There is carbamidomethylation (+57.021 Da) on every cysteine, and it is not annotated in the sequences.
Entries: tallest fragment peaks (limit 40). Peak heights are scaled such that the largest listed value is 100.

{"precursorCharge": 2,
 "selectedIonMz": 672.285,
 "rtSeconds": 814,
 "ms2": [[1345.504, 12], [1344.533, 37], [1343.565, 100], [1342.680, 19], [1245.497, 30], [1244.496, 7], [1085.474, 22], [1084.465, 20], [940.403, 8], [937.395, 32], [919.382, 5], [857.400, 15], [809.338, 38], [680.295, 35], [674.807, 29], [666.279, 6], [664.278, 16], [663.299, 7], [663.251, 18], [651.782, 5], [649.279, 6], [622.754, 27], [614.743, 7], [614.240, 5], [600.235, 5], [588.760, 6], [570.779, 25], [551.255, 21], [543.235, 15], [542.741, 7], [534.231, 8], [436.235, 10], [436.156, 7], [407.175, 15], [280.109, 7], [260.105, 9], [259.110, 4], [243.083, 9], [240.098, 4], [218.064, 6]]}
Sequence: VCFQEEDFNR - 99%
Bond coverage: 7 of 9
Protein match: SLA1 homology domain-containing protein (Amuc_0137, B2ULT7)
Location: 241-250
Measured neutral mass: 1342.555 Da
Residues the ladder does not order: F8-R10
Labelled peaks: {"260.105": "b2", "407.175": "b3", "436.235": "y3", "534.231": "y4-17", "542.741": "y8^2", "551.255": "y4", "614.240": "y9-17^2", "614.743": "y9-17^2 iso1", "622.754": "y9^2", "664.278": "b5", "680.295": "y5", "809.338": "y6", "919.382": "y7-18", "937.395": "y7", "1084.465": "y8", "1085.474": "y8 iso1", "1244.496": "y9", "1343.565": "precursor"}

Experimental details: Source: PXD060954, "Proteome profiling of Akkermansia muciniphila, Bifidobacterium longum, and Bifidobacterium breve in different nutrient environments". Sample organism: Akkermansia muciniphila ATCC BAA-835. Sample details: strain: ATCC BAA-835; treatment: monoculture; medium: BHI base medium; material: cell pellet; time: 24 h. Digestion protease: trypsin. The measurements were made on timsTOF Pro.